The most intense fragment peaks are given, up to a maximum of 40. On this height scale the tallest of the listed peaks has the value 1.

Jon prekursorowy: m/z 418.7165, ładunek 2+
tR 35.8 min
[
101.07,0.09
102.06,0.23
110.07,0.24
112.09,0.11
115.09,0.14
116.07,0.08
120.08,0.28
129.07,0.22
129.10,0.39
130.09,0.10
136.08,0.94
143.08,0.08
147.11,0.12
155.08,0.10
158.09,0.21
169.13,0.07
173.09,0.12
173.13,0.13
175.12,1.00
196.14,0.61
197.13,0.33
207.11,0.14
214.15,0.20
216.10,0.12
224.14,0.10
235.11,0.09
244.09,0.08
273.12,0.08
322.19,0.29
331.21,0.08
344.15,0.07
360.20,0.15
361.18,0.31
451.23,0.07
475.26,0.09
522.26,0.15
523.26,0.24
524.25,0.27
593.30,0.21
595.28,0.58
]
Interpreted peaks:
m/z 101.07: a1
m/z 112.09: immonium R-NH3
m/z 136.08: immonium Y
m/z 158.09: y1-NH3
m/z 175.12: y1
m/z 207.11: int(AY-CO)
m/z 214.15: a2
m/z 224.14: b2-H2O
m/z 235.11: int(AY)
m/z 273.12: y2-NH3
m/z 344.15: y3-NH3
m/z 361.18: y3
m/z 524.25: y4
m/z 595.28: y5
Possible identities:
* QIAYADR: 0.98
Modifications: none | Matched intensity: 47% | Bonds covered: 4 of 6 | Observed mass: 835.418 Da | Peptide ends: one end was not made by the enzyme

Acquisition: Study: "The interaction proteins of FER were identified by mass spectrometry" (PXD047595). The sample analysed here came from Arabidopsis thaliana. Digestion was done with trypsin. How were the spectra acquired? On Q Exactive Plus, using HCD.